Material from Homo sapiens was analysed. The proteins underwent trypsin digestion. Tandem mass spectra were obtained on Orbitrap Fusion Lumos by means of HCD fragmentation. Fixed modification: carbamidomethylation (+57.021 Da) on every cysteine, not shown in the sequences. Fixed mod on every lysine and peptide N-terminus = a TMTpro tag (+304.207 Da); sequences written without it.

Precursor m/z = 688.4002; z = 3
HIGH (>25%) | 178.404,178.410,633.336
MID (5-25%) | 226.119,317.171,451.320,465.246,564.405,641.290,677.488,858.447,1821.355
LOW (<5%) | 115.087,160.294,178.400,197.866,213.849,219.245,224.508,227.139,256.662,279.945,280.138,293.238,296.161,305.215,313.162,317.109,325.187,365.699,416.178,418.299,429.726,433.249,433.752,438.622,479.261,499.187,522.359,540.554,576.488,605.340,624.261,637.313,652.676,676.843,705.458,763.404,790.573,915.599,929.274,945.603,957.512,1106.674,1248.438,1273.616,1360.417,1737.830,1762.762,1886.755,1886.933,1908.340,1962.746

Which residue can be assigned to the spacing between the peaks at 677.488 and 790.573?
The distance between the peaks is 113.085, which fits the residue mass of leucine or isoleucine (L/I), 113.084.

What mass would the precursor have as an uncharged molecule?
2062.179 Da, obtained as 3 × (m/z − 1.00728).

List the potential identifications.
CPAPQVSNDLLLK (0.99)

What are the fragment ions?
305.215 is cleaved tag, 317.109 is SND internal, 325.187 is PQV internal, 416.178 is VSND internal, 451.320 is y1, 465.246 is b1, 564.405 is y2, 605.340 is a3, 633.336 is b3, 641.290 is PQVSND internal, 677.488 is y3, 790.573 is y4, 858.447 is b5, 957.512 is b6, 1106.674 is y7, 1273.616 is b9

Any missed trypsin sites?
Missed cleavages: none.

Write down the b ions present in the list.
b1, b3, b5, b6 and b9.

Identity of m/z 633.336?
At m/z 633.336 the ion is b3, which denotes the first 3 residues (CPA), charge 1+.

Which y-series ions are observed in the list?
y1, y2, y3, y4 and y7.